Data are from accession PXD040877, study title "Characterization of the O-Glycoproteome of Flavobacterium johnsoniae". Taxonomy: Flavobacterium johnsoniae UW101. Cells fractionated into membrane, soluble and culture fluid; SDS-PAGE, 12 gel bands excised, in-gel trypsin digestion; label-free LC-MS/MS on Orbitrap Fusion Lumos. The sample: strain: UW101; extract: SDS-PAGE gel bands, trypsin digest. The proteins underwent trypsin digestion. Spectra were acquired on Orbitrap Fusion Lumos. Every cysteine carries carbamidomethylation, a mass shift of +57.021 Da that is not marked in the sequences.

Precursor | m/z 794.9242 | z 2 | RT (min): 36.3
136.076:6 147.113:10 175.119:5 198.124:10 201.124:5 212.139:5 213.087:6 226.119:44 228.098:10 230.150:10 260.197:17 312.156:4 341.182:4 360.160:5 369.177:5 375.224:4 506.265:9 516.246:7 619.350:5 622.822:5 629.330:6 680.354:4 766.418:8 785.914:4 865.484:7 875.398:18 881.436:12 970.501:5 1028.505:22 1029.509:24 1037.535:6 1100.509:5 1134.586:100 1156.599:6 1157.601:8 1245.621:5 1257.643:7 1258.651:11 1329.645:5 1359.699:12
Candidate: KTPQPGDVFIMDLK
Assignment confidence: almost certain, 99%
Precursor mass error: +0.5 ppm | Intensity explained: 66% | Bond coverage: 10 of 13 | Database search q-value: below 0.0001 | Neutral mass: 1587.834 Da
Peak identities: {"147.113": "y_1", "198.124": "PQ-CO internal", "212.139": "b_2-H2O", "226.119": "PQ internal", "230.150": "b_2", "260.197": "y_2", "360.160": "IMD internal", "369.177": "PGDV internal", "375.224": "y_3", "506.265": "y_4", "516.246": "PGDVF internal", "619.350": "y_5", "622.822": "y_11-H2O²⁺", "629.330": "PGDVFI internal", "680.354": "y_12²⁺", "766.418": "y_6", "785.914": "precursor-H2O²⁺", "865.484": "y_7", "970.501": "b_9", "1037.535": "y_9", "1134.586": "y_10", "1245.621": "y_11-NH3", "1329.645": "b_12", "1359.699": "y_12"}
Looks chimeric with: ETVTKFEEFLTSR [z=2] - y_1 175.119, y_7 881.436, y_8 1028.505, y_9 1156.599, y_10 1257.643